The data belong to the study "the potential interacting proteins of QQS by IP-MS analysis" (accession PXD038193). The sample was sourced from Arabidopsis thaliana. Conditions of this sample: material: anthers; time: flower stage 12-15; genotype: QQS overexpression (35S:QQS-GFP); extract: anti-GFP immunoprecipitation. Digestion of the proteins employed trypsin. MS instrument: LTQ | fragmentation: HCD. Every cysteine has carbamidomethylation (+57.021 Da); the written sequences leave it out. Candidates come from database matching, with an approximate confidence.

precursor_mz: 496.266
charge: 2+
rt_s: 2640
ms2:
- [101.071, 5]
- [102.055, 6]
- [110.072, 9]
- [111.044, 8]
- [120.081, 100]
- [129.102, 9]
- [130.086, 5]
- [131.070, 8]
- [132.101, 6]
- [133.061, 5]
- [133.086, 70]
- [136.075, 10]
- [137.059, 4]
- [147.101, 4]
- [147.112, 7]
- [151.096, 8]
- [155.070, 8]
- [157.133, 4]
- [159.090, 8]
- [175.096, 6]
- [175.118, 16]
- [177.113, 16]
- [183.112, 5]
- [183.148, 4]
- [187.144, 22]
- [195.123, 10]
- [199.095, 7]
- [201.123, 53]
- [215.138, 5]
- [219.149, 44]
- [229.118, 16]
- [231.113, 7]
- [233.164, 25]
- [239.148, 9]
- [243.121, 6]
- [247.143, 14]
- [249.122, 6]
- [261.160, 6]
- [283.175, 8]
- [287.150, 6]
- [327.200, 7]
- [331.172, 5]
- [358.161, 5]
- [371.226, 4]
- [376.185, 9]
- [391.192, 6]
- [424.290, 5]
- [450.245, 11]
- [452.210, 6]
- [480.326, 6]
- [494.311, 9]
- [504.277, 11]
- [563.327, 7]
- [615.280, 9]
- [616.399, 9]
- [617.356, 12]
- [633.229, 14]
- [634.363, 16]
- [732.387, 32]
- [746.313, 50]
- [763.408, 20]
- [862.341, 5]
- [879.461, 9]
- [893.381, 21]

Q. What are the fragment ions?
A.
y1 +R 175.12
y3 +FQ 450.25
y4 +L 563.33
y5 +A 634.36
y6 +E 763.41
b2 +DL 229.12
b3 +E 358.16
a2 201.12
Q immonium 101.07
E immonium 102.06
F immonium 120.08

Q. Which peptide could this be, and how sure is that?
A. DLEALFQR (99%)

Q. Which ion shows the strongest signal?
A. m/z 120.081 is F immonium: the immonium ion of phenylalanine.

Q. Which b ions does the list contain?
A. b2 and b3.